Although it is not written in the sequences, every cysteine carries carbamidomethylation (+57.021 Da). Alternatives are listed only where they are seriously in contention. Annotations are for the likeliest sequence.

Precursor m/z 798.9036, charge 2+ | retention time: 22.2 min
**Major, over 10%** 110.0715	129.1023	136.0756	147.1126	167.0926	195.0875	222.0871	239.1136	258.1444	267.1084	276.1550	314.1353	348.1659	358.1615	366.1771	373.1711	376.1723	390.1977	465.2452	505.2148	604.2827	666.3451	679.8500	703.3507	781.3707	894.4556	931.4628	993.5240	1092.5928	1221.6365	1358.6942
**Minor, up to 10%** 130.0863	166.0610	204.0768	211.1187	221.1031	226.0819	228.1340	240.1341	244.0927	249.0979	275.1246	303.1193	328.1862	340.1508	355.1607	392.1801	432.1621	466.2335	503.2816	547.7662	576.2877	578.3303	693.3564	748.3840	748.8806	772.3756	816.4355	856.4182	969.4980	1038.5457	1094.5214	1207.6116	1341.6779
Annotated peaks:
m/z 147.1126: y1 +K
m/z 276.1550: y2 +E
m/z 390.1977: y3 +N
m/z 503.2816: y4 +L
m/z 666.3451: y5 +Y
m/z 781.3707: y6 +D
m/z 894.4556: y7 +L
m/z 993.5240: y8 +V
m/z 1092.5928: y9 +V
m/z 1221.6365: y10 +E
m/z 1358.6942: y11 +H
m/z 679.8500: y11^2
m/z 748.3840: y12^2 +H
m/z 239.1136: b2 +TH
m/z 376.1723: b3 +H
m/z 505.2148: b4 +E
m/z 604.2827: b5 +V
m/z 703.3507: b6 +V
m/z 816.4355: b7 +L
m/z 931.4628: b8 +D
m/z 466.2335: b8^2
m/z 1094.5214: b9 +Y
m/z 547.7662: b9^2
m/z 1207.6116: b10 +L
m/z 129.1023: y1-H2O
m/z 130.0863: y1-NH3
m/z 258.1444: y2-H2O
m/z 373.1711: y3-NH3
m/z 1341.6779: y11-NH3
m/z 221.1031: b2-H2O
m/z 358.1615: b3-H2O
m/z 211.1187: a2
m/z 576.2877: a5
m/z 226.0819: NE-H2O internal
m/z 228.1340: LN internal
m/z 244.0927: NE internal
m/z 249.0979: HE-H2O internal
m/z 267.1084: HE internal
m/z 275.1246: HH internal
m/z 328.1862: EVV internal
m/z 348.1659: HEV-H2O internal
m/z 366.1771: HEV internal
m/z 392.1801: LDY internal
m/z 465.2452: HEVV internal
m/z 110.0715: imm(H)
m/z 136.0756: imm(Y)
m/z 748.8806: y12^2 M+1
Top candidate: THHEVVLDYLNEK (0.99)
Modifications: none
Elemental formula: C71H109N19O23
Precursor error: -1.1 ppm
Intensity explained: 84%
Backbone bonds with an ion: 12 of 12
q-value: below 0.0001
From protein: thioredoxin-dependent peroxiredoxin (bcp, B6EJT4)
Location: 144-156
Measured neutral mass: 1595.793 Da
Residues whose order the peaks leave open: none

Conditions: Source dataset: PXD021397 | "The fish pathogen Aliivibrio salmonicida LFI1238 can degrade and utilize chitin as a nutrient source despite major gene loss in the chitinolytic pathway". The sample was taken from Aliivibrio salmonicida LFI1238. The sample: strain: LFI1238; medium: minimal medium with 1% beta-chitin as sole carbon source; time: mid-exponential phase. Protein digestion was performed with trypsin. Mass spectrometer Q Exactive, fragmentation HCD.